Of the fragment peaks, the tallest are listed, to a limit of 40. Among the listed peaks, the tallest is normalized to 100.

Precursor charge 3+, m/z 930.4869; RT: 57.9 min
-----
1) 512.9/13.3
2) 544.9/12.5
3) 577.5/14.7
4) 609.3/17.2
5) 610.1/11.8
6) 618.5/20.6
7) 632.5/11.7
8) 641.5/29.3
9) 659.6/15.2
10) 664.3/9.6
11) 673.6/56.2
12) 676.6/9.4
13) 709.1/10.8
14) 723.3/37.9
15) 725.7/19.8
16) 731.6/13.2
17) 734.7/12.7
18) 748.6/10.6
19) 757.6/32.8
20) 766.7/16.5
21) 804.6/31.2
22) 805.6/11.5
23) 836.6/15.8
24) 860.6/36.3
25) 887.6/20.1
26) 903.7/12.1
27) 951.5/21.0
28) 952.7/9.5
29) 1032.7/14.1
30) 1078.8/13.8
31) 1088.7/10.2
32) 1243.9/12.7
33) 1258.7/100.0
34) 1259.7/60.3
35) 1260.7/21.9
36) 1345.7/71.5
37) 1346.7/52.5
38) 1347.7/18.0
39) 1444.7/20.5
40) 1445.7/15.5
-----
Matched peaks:
m/z 1258.7: y_11
m/z 1345.7: y_12 or b_9
m/z 1259.7: y_11 13C
m/z 673.6: y_12^2 or b_9^2
m/z 723.3: y_13^2 or b_10^2
m/z 757.6: b_11-H2O^2
m/z 804.6: y_7
m/z 951.5: b_6
m/z 1444.7: y_13 or b_10
m/z 609.3: b_8^2
m/z 836.6: b_5
m/z 1032.7: y_9
m/z 544.9: b_7^2
m/z 805.6: y_7 13C
m/z 1088.7: b_7
m/z 952.7: b_6 13C
m/z 676.6: y_5
Likeliest peptide: [+304.2054]-GLTM[+15.9949]LDHEQVSPEDLGAQFLIR
Match confidence: 0.99
Modified residues: an iTRAQ 8-plex tag on the N-terminus and oxidation on M4
Molecular formula: C115[13C]7H197N32[15N]O39S
Intensity explained: 56%
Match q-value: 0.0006
Precursor neutral mass: 2788.439 Da

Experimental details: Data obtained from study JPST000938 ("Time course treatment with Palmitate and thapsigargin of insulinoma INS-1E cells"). Sample source (organism): Rattus rattus. Experimental condition: material: INS-1E insulinoma cells; strain: INS-1E. Digested with trypsin. The measurements used LTQ Orbitrap Velos as the mass spectrometer and CID for fragmentation. Fragment tolerance: 0.5 m/z.